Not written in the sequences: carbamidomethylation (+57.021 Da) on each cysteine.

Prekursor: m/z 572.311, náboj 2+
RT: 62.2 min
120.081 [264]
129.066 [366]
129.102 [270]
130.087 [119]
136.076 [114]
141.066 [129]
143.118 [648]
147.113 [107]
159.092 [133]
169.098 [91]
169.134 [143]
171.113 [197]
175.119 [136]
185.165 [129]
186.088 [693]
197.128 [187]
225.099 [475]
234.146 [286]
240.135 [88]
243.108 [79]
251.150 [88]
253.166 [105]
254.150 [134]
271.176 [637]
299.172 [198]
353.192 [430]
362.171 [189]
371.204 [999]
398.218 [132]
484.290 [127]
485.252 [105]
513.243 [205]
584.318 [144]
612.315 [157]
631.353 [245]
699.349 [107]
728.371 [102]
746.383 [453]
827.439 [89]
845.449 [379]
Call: GAGLVDFIHSK
Match probability: 0.99
Other contenders: -
Modified residues: none
Monoisotopic mass: 1142.6084 Da
Cleavages seen: 9 of 10
Source protein: Formate dehydrogenase-O, major subunit (fdoG, B4F0S4)
Organism: Proteus mirabilis
Neutral mass: 1142.607 Da
Peak assignments:
y1: 147.113
y2: 234.146
y3: 371.204
y4: 484.290
y5: 631.353
y6: 746.383
y7: 845.449
b2: 129.066
b3: 186.088
b4: 299.172
y1-H2O: 129.102
y1-NH3: 130.087
y3-H2O: 353.192
y6-H2O: 728.371
y7-H2O: 827.439
a4: 271.176
int GL-CO: 143.118
int GL: 171.113
int HS: 225.099
int IH: 251.150
int VDF: 362.171
int FIH: 398.218
int FIHS: 485.252
int DFIH: 513.243
imm(F): 120.081

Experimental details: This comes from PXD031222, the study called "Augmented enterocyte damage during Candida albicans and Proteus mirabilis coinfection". Species listed for the study: Candida albicans and Proteus mirabilis HI4320. Sample conditions: strain: HI4320; medium: KBM cell culture medium; treatment: none (unconditioned medium); time: 5 h. Proteolysis: trypsin. The instrument used was Q Exactive HF.